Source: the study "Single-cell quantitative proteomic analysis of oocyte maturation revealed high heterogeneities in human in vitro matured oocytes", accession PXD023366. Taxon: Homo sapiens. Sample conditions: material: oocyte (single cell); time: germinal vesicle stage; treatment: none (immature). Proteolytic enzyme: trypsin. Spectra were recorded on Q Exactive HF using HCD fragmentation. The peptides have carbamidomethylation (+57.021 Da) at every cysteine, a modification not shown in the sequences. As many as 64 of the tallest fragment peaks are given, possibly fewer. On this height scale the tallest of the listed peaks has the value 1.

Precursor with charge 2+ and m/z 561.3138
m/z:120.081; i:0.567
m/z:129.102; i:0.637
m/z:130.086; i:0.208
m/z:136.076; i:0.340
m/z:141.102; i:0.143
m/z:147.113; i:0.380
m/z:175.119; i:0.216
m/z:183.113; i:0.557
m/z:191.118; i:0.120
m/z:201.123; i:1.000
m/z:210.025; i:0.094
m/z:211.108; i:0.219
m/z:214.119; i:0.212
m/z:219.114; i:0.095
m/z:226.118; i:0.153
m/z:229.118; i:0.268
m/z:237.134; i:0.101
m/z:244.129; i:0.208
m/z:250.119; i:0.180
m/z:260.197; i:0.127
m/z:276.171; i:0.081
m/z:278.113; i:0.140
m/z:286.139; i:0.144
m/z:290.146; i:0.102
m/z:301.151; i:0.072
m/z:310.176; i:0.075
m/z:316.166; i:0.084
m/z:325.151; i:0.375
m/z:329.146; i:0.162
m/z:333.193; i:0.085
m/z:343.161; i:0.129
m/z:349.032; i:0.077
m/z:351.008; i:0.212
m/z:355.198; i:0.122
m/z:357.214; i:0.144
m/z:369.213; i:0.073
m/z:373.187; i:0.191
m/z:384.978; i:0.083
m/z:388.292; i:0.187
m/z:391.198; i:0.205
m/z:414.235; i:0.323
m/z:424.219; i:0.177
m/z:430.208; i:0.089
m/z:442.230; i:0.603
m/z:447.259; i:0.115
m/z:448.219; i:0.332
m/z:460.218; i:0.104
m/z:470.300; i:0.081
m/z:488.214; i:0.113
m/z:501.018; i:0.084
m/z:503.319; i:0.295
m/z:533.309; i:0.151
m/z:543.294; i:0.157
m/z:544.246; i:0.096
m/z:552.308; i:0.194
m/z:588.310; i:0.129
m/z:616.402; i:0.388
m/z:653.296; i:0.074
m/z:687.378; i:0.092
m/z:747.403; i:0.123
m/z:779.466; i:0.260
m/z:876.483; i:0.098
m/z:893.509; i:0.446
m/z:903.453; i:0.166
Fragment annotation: y1 +K 147.11, y2 +I 260.20, y3 +K 388.29, y4 +D 503.32, y5 +I 616.40, y6 +Y 779.47, y7 +N 893.51, y7++ 447.26, b2 +EV 229.12, b3 +N 343.16, y1-H2O 129.10, y1-NH3 130.09, y7-NH3 876.48, b2-H2O 211.11, b3-H2O 325.15, b4-H2O 488.21, a2 201.12, prec-H2O++ 552.31, int IDK 357.21, int NYI 391.20, int IDKI 470.30, imm Y 136.08
Peptide matches: {"EVNYIDKIK": "99%"}
Modifications: none; Calculated mass: 1120.6128 Da; Matched intensity: 47%; Backbone bonds with an ion: 7 of 8; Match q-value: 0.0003; From protein: Quinone oxidoreductase (CRYZ, Q08257); Species: Homo sapiens; Measured neutral mass: 1120.613 Da; Stretches of unproven order: E1-V2